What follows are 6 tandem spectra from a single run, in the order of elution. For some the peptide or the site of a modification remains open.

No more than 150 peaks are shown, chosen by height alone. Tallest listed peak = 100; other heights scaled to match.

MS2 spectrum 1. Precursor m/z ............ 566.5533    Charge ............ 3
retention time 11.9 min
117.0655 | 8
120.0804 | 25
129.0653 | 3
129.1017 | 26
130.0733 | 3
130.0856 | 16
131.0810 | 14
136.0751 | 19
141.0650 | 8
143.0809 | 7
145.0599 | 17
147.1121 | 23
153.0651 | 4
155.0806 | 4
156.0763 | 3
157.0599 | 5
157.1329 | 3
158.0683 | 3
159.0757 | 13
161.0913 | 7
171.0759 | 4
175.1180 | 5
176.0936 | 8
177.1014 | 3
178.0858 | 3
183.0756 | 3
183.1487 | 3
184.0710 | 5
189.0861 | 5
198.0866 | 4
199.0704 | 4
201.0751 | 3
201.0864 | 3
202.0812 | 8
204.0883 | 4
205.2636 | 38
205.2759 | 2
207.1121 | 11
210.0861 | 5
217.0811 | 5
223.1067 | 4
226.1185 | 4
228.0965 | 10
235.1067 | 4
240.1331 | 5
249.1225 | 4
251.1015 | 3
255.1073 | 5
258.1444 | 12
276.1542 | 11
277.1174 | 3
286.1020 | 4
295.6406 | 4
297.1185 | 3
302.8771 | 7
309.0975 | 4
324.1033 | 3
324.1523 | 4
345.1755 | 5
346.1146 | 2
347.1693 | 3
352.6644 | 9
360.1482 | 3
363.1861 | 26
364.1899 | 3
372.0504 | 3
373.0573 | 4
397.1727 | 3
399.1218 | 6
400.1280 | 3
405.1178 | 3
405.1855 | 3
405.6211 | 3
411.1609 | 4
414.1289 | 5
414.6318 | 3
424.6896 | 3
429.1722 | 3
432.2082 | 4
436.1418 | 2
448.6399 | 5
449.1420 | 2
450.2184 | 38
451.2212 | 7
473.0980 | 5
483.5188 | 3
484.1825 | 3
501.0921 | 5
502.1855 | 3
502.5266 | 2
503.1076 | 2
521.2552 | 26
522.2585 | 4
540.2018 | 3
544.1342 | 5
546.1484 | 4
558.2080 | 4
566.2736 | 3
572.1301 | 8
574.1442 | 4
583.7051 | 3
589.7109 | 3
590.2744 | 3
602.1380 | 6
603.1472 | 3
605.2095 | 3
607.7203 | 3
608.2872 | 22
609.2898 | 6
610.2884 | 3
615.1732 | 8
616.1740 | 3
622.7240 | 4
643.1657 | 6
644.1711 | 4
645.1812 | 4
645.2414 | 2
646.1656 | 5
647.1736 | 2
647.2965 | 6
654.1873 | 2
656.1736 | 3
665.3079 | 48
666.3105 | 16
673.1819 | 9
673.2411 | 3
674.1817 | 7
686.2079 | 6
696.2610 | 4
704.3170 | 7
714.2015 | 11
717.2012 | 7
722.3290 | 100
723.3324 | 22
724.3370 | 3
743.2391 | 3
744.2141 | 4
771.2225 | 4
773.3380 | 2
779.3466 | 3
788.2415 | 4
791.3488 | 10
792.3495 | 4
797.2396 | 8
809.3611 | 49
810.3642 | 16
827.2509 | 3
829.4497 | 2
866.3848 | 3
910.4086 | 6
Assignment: GTSFEAAATSGGSASSEK with an iron(III) ion in place of three protons (+52.911 Da); the site is not settled
Est. probability: 90%
Protein's organism: Mus musculus
Peak assignments: SG-CO internal = 117.0655, imm(F) = 120.0804, y(1)-H2O = 129.1017, y(1)-NH3 = 130.0856, a(2) = 131.0810, b(2)-H2O = 141.0650, AA internal = 143.0809, SG internal = 145.0599, y(1) = 147.1121, b(2) = 159.0757, TS-CO internal = 161.0913, TS-H2O internal = 171.0759, SGG-H2O internal = 184.0710, TS internal = 189.0861, SE-H2O internal = 199.0704, SGG internal = 202.0812, SF-CO internal = 207.1121, SE internal = 217.0811, b(3)-H2O = 228.0965, SF internal = 235.1067, y(2)-H2O = 258.1444, y(2) = 276.1542, y(6)-H2O^2+ = 295.6406, y(7)-H2O^2+ = 324.1523, y(3)-H2O = 345.1755, y(8)-H2O^2+ = 352.6644, y(3) = 363.1861, y(3) M+1 = 364.1899, y(9)^2+ = 405.1855, y(4)-H2O = 432.2082, y(4) = 450.2184, y(4) M+1 = 451.2212, y(5) = 521.2552, y(5) M+1 = 522.2585, y(6)-H2O = 590.2744, y(6) = 608.2872, y(6) M+1 = 609.2898, y(6) M+2 = 610.2884, b(6) = 646.1656, b(6) M+1 = 647.1736, y(7)-H2O = 647.2965, y(7) = 665.3079, y(7) M+1 = 666.3105, y(8)-H2O = 704.3170, b(7) = 717.2012, y(8) = 722.3290, y(8) M+1 = 723.3324, y(8) M+2 = 724.3370, b(8) = 788.2415, y(9)-H2O = 791.3488, y(9)-H2O M+1 = 792.3495, y(9) = 809.3611, y(9) M+1 = 810.3642, y(10) = 910.4086

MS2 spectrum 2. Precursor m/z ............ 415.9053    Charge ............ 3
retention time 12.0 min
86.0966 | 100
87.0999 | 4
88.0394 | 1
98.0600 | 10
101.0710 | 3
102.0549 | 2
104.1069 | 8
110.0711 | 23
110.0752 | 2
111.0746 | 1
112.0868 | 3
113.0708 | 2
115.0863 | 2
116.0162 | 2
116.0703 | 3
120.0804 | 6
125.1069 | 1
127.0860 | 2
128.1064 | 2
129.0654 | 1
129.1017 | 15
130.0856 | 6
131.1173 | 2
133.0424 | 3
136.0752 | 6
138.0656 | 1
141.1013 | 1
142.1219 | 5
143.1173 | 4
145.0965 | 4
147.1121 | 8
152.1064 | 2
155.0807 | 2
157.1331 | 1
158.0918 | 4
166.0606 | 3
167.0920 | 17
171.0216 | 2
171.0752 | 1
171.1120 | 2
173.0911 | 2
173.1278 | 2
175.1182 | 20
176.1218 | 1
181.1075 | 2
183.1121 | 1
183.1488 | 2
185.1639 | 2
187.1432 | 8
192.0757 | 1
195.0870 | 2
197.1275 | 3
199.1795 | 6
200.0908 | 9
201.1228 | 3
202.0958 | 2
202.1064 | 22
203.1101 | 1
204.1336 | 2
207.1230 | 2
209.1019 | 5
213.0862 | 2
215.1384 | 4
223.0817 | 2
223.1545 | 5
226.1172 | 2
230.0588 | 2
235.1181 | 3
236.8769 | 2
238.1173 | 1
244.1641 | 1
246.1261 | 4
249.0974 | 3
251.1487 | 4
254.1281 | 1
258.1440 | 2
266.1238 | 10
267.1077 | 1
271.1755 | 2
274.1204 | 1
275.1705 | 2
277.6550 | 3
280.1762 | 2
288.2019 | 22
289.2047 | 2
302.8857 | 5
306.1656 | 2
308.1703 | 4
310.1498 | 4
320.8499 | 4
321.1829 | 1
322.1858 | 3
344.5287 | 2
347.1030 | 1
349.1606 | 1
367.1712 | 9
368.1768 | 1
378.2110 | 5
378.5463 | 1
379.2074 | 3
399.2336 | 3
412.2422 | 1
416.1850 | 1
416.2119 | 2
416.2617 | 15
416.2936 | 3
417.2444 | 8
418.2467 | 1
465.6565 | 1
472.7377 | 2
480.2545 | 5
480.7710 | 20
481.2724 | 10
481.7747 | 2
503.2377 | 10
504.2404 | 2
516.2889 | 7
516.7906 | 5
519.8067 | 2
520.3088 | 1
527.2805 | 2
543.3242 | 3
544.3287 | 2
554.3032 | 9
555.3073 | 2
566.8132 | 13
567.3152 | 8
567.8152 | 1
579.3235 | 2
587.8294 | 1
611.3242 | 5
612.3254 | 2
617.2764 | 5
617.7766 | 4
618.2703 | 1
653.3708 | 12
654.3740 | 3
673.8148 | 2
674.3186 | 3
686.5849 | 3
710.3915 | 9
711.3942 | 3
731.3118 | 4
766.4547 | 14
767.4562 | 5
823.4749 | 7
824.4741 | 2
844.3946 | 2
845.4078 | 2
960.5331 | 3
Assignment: ITAH(cam)LVHELR
Est. probability: 75%
Peak assignments: imm(L/I) = 86.0966, imm(L/I) M+1 = 87.0999, imm(E) = 102.0549, imm(H) = 110.0711, imm(H) M+1 = 111.0746, imm(R-NH3) = 112.0868, TA-CO internal = 145.0965, TA-H2O internal = 155.0807, y(1)-NH3 = 158.0918, TA internal = 173.0911, y(1) = 175.1182, y(1) M+1 = 176.1218, a(2) = 187.1432, b(2)-H2O = 197.1275, b(2) = 215.1384, HE-H2O internal = 249.0974, AH(cam) internal = 266.1238, HE internal = 267.1077, y(2)-NH3 = 271.1755, y(4)^2+ = 277.6550, H(cam)L-CO internal = 280.1762, y(2) = 288.2019, y(2) M+1 = 289.2047, H(cam)L internal = 308.1703, y(7)^3+ = 320.8499, y(7)^3+ M+1 = 321.1829, y(8)^3+ = 344.5287, TAH(cam)-H2O internal = 349.1606, TAH(cam) internal = 367.1712, TAH(cam) internal M+1 = 368.1768, y(9)^3+ = 378.2110, y(9)^3+ M+1 = 378.5463, AH(cam)L internal = 379.2074, y(3)-H2O = 399.2336, b(4) = 480.2545, y(7)^2+ = 480.7710, y(7)^2+ M+1 = 481.2724, y(7)^2+ M+2 = 481.7747, y(8)^2+ = 516.2889, y(8)^2+ M+1 = 516.7906, y(4) = 554.3032, y(4) M+1 = 555.3073, y(9)^2+ = 566.8132, y(9)^2+ M+1 = 567.3152, y(9)^2+ M+2 = 567.8152, y(5) = 653.3708, y(5) M+1 = 654.3740, y(6) = 766.4547, y(6) M+1 = 767.4562, y(7) = 960.5331

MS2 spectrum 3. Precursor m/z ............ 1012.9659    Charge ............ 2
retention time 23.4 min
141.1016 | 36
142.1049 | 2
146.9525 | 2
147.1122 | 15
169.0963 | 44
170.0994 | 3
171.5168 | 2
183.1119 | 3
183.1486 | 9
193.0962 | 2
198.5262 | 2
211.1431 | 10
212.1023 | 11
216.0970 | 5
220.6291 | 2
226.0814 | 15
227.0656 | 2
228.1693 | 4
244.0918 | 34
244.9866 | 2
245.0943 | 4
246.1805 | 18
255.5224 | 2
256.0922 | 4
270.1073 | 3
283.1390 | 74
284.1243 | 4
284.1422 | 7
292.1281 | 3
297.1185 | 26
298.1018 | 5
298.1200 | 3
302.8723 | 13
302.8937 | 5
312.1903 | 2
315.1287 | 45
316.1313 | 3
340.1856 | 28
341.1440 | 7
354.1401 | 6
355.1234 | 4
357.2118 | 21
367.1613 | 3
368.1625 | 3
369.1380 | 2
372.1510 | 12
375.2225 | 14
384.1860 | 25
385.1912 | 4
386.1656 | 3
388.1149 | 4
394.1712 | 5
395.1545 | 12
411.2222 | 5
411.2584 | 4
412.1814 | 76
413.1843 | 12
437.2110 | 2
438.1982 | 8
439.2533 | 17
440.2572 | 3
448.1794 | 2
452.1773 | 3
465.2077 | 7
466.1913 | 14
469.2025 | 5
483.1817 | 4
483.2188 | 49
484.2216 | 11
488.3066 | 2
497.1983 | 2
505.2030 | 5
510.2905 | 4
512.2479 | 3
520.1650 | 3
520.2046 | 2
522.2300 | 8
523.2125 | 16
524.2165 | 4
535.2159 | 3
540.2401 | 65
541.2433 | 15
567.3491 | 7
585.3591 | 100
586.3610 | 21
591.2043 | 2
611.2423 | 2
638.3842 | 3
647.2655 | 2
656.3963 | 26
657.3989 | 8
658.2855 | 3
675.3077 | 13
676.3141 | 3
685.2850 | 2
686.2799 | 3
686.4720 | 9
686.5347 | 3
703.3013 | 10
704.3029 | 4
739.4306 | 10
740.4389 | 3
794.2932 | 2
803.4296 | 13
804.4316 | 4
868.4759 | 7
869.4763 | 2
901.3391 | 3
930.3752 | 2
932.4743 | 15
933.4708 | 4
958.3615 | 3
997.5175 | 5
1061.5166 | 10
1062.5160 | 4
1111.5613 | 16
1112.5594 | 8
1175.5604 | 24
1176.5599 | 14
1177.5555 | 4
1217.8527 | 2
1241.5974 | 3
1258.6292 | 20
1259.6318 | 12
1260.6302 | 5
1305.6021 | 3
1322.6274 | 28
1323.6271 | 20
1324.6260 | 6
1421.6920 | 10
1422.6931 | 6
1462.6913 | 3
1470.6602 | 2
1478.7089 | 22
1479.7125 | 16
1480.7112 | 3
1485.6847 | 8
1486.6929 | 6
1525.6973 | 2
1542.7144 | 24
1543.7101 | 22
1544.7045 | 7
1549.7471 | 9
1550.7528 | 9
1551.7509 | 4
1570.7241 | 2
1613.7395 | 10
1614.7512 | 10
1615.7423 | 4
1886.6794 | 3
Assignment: (+26)-AANEAGYFNEEM(ox)APIEVK
Est. probability: 80%
Peak assignments: a(2) = 141.1016, a(2) M+1 = 142.1049, y(1) = 147.1122, b(2) = 169.0963, b(2) M+1 = 170.0994, PI-CO internal = 183.1486, PI internal = 211.1431, NE-CO internal = 216.0970, NE-H2O internal = 226.0814, y(2)-H2O = 228.1693, NE internal = 244.0918, NE internal M+1 = 245.0943, y(2) = 246.1805, b(3) = 283.1390, b(3) M+1 = 284.1422, AGY internal = 292.1281, ANE-H2O internal = 297.1185, ANE-H2O internal M+1 = 298.1200, ANE internal = 315.1287, M(ox)AP internal = 316.1313, PIE internal = 340.1856, y(3)-H2O = 357.2118, GYF internal = 368.1625, NEAG internal = 372.1510, y(3) = 375.2225, a(4) = 384.1860, a(4) M+1 = 385.1912, ANEA internal = 386.1656, b(4)-H2O = 394.1712, b(4)-NH3 = 395.1545, APIE internal = 411.2222, b(4) = 412.1814, b(4) M+1 = 413.1843, PIEV internal = 439.2533, PIEV internal M+1 = 440.2572, b(5)-H2O = 465.2077, b(5)-NH3 = 466.1913, b(5) = 483.2188, b(5) M+1 = 484.2216, y(4) = 488.3066, a(6) = 512.2479, FNEE internal = 520.2046, b(6)-H2O = 522.2300, b(6)-NH3 = 523.2125, b(6)-NH3 M+1 = 524.2165, b(6) = 540.2401, b(6) M+1 = 541.2433, y(5)-H2O = 567.3491, y(5) = 585.3591, y(5) M+1 = 586.3610, y(6)-H2O = 638.3842, y(6) = 656.3963, y(6) M+1 = 657.3989, a(7) = 675.3077, a(7) M+1 = 676.3141, b(7)-NH3 = 686.2799, b(7) = 703.3013, b(7) M+1 = 704.3029, y(7)-CH4SO = 739.4306, y(7)-CH4SO M+1 = 740.4389, y(7) = 803.4296, y(7) M+1 = 804.4316, y(8)-CH4SO = 868.4759, y(8)-CH4SO M+1 = 869.4763, y(8) = 932.4743, y(8) M+1 = 933.4708, y(9)-CH4SO = 997.5175, y(9) = 1061.5166, y(9) M+1 = 1062.5160, y(10)-CH4SO = 1111.5613, y(10)-CH4SO M+1 = 1112.5594, y(10) = 1175.5604, y(10) M+1 = 1176.5599, y(10) M+2 = 1177.5555, y(11)-CH4SO = 1258.6292, y(11)-CH4SO M+1 = 1259.6318, y(11)-CH4SO M+2 = 1260.6302, y(11)-NH3 = 1305.6021, y(11) = 1322.6274, y(11) M+1 = 1323.6271, y(11) M+2 = 1324.6260, y(12)-CH4SO = 1421.6920, y(12)-CH4SO M+1 = 1422.6931, y(13)-CH4SO = 1478.7089, y(13)-CH4SO M+1 = 1479.7125, y(13)-CH4SO M+2 = 1480.7112, y(12) = 1485.6847, y(12) M+1 = 1486.6929, y(13)-NH3 = 1525.6973, y(13) = 1542.7144, y(13) M+1 = 1543.7101, y(13) M+2 = 1544.7045, y(14)-CH4SO = 1549.7471, y(14)-CH4SO M+1 = 1550.7528, y(14)-CH4SO M+2 = 1551.7509, y(14) = 1613.7395, y(14) M+1 = 1614.7512, y(14) M+2 = 1615.7423

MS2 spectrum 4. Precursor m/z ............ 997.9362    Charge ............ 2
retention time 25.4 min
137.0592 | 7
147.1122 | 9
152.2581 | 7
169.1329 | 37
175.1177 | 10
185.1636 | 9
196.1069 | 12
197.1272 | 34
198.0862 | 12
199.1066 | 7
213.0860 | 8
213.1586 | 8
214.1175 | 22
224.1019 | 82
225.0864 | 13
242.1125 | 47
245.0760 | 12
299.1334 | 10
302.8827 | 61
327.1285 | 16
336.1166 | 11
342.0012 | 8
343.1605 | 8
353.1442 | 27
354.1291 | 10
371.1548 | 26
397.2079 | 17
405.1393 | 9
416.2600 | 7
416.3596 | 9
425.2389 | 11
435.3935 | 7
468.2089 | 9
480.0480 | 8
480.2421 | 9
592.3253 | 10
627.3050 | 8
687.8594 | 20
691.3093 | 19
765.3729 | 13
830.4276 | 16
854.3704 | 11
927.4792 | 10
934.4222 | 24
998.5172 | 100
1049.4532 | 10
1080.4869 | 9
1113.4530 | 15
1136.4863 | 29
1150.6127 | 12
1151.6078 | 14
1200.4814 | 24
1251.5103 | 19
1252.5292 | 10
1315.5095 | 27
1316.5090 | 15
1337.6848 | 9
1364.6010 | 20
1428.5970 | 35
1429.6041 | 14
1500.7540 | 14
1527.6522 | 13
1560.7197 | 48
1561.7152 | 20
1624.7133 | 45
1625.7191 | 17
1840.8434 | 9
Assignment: (+26)-NTEPVLDSDGSYFM(ox)YSK
Est. probability: 80%
Peak assignments: y(1) = 147.1122, PV-CO internal = 169.1329, VL-CO internal = 185.1636, PV internal = 197.1272, VL internal = 213.1586, a(2) = 214.1175, b(2)-H2O = 224.1019, b(2)-NH3 = 225.0864, b(2) = 242.1125, a(3) = 343.1605, b(3)-H2O = 353.1442, b(3)-NH3 = 354.1291, b(3) = 371.1548, y(3) = 397.2079, PVLD internal = 425.2389, b(4) = 468.2089, y(4)-CH4SO = 480.2421, y(5) = 691.3093, y(6) = 854.3704, y(8)-CH4SO = 934.4222, y(9)-CH4SO = 1049.4532, y(9) = 1113.4530, y(10)-CH4SO = 1136.4863, y(10) = 1200.4814, y(11)-CH4SO = 1251.5103, y(11) = 1315.5095, y(11) M+1 = 1316.5090, y(12)-CH4SO = 1364.6010, y(12) = 1428.5970, y(12) M+1 = 1429.6041, y(13) = 1527.6522, y(14)-CH4SO = 1560.7197, y(14)-CH4SO M+1 = 1561.7152, y(14) = 1624.7133, y(14) M+1 = 1625.7191

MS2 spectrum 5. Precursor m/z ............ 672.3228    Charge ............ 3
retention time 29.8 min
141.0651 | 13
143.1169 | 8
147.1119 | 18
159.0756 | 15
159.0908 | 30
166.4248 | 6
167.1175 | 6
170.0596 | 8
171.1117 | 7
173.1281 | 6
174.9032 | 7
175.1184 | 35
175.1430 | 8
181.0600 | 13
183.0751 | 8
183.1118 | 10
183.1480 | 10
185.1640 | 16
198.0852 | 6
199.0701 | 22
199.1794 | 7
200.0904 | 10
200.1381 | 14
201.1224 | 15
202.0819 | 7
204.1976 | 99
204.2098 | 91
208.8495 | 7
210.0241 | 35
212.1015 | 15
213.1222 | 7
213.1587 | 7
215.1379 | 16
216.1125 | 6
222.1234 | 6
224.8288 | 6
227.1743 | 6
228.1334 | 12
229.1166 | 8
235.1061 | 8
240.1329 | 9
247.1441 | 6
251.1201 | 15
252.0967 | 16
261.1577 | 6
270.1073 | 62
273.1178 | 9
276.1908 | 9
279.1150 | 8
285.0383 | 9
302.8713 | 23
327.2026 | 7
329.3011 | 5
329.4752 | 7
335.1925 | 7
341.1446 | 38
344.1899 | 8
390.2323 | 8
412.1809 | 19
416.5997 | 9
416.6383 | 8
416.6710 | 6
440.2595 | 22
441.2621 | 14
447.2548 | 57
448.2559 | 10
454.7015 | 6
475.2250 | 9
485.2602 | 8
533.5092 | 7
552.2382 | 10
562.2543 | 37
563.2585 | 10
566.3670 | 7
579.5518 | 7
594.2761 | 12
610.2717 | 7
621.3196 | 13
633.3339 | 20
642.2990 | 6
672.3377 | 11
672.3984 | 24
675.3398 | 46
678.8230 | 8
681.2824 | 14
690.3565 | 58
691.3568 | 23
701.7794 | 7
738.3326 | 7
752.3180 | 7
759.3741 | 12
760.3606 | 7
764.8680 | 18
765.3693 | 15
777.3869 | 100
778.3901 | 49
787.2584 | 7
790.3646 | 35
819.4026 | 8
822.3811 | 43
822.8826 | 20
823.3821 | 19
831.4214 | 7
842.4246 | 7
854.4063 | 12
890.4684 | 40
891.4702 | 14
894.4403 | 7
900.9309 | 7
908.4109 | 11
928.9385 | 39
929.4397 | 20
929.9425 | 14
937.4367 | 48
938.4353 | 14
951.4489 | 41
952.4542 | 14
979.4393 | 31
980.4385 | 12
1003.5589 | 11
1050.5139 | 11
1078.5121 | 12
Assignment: GTGGVDTAAVGAVFDISNADR plus a sodium ion in place of a proton (+21.982 Da), site not determined
Est. probability: 90%
Protein's organism: Mus musculus
Peak assignments: b(2)-H2O = 141.0651, b(2) = 159.0756, y(1) = 175.1184, b(3)-H2O = 198.0852, AVG internal = 228.1334, b(4) = 273.1178, VGAV internal = 327.2026, y(4) = 475.2250, y(5) = 562.2543, y(5) M+1 = 563.2585, y(6) = 675.3398, b(8) = 681.2824, b(9) = 752.3180, y(7) = 790.3646, y(16)^2+ = 822.3811, y(16)^2+ M+1 = 822.8826, y(16)^2+ M+2 = 823.3821, b(11) = 908.4109, y(19)^2+ = 928.9385, y(19)^2+ M+1 = 929.4397, y(19)^2+ M+2 = 929.9425, y(8) = 937.4367, y(8) M+1 = 938.4353, a(12) = 951.4489, a(12) M+1 = 952.4542, b(12) = 979.4393, b(12) M+1 = 980.4385, a(13) = 1050.5139, b(13) = 1078.5121

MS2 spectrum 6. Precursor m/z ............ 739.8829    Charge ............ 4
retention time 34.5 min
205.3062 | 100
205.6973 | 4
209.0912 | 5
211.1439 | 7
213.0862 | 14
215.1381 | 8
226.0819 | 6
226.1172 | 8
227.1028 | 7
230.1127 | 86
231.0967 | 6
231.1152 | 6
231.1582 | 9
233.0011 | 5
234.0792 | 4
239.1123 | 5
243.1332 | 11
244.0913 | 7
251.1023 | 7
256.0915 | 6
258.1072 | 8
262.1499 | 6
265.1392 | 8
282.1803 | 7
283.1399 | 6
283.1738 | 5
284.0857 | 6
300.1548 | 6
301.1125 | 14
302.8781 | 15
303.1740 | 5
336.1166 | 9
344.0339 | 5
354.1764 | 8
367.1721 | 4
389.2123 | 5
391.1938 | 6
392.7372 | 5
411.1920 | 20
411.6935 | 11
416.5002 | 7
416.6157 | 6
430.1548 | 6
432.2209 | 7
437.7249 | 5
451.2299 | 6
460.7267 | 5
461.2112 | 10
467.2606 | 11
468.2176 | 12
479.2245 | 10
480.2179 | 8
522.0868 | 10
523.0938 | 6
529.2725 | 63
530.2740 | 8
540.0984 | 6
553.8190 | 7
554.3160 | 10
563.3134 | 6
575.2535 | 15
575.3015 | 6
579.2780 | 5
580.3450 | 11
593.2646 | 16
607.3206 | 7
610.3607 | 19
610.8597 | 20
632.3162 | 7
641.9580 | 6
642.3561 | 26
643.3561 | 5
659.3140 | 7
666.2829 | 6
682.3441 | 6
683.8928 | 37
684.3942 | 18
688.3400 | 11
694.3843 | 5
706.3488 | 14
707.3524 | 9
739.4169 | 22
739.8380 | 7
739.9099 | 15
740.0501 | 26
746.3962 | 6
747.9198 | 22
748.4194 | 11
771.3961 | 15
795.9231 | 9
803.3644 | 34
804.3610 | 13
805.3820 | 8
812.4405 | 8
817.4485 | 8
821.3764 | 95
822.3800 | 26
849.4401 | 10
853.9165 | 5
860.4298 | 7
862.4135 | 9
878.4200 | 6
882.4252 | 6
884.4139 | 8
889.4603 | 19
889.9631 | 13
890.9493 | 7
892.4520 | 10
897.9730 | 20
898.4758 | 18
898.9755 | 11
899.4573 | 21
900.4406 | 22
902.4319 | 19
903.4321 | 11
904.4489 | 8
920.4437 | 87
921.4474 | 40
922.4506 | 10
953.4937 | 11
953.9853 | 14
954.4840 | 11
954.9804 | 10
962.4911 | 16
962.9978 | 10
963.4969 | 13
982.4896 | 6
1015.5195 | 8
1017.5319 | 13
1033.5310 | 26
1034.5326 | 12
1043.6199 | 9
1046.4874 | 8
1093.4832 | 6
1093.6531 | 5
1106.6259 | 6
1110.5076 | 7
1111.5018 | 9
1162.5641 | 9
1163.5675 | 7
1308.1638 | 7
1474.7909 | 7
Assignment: (carb)-LGEHNINVLEGNEQFIDAANIIKHPK
Est. probability: 30%
Peak assignments: DAA internal = 258.1072, LEG internal = 300.1548, EGN internal = 301.1125, b(6)^2+ = 354.1764, QFI internal = 389.2123, b(7)^2+ = 411.1920, b(7)^2+ M+1 = 411.6935, EGNE internal = 430.1548, b(8)^2+ = 460.7267, b(4) = 480.2179, y(10)^2+ = 553.8190, y(11)^2+ = 610.3607, y(11)^2+ M+1 = 610.8597, y(12)^2+ = 683.8928, y(12)^2+ M+1 = 684.3942, y(13)^2+ = 747.9198, y(13)^2+ M+1 = 748.4194, b(7)-H2O = 803.3644, b(7)-H2O M+1 = 804.3610, y(14)^2+ = 812.4405, b(7) = 821.3764, b(7) M+1 = 822.3800, y(16)-NH3^2+ = 889.4603, y(16)-NH3^2+ M+1 = 889.9631, a(8) = 892.4520, y(16)^2+ = 897.9730, y(16)^2+ M+1 = 898.4758, y(16)^2+ M+2 = 898.9755, b(8)-H2O = 902.4319, b(8)-H2O M+1 = 903.4321, b(8) = 920.4437, b(8) M+1 = 921.4474, b(8) M+2 = 922.4506, y(17)-H2O^2+ = 953.4937, y(17)-NH3^2+ = 953.9853, y(17)-NH3^2+ M+1 = 954.4840, y(17)-NH3^2+ M+2 = 954.9804, y(17)^2+ = 962.4911, y(17)^2+ M+1 = 962.9978, y(17)^2+ M+2 = 963.4969, b(9)-H2O = 1015.5195, b(9) = 1033.5310, b(9) M+1 = 1034.5326, y(10) = 1106.6259, b(20)^2+ = 1111.5018, b(10) = 1162.5641, b(10) M+1 = 1163.5675

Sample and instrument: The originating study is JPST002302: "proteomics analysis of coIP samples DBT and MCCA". The origin of the sample is Mus musculus. Sample conditions: genotype: wild type; treatment: anti-MCCA antibody pull-down. Proteolysis: trypsin. Acquired on Q Exactive with HCD.